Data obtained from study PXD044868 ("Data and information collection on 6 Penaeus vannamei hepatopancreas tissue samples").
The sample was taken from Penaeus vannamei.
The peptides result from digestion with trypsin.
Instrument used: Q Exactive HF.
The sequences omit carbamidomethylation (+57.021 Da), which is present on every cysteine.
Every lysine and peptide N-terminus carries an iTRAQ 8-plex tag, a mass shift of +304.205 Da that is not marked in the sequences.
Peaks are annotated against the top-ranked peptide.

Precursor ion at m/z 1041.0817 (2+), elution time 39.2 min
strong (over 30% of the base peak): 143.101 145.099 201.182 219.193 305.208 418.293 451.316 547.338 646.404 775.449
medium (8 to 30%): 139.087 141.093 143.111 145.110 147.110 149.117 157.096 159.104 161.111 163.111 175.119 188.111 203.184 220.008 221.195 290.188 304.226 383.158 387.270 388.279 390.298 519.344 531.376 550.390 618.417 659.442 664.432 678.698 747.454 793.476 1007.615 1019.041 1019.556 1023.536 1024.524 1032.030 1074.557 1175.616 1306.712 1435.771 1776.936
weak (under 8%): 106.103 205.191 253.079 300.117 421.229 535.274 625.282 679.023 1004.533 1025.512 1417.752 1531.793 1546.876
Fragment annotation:
451.316	y1
550.390	y2
664.432	y3
793.476	y4
1007.615	y6
1306.712	y9
1435.771	y10
418.293	b1
547.338	b2
646.404	b3
775.449	b4
1074.557	b7
1175.616	b8
1417.752	b10
1531.793	b11
390.298	a1
519.344	a2
618.417	a3
747.454	a4
First choice: LEVEPSDTIENVK
Match confidence: confident
PTMs: only the fixed ones
Molecular formula: C77[13C]14H153N21[15N]2O31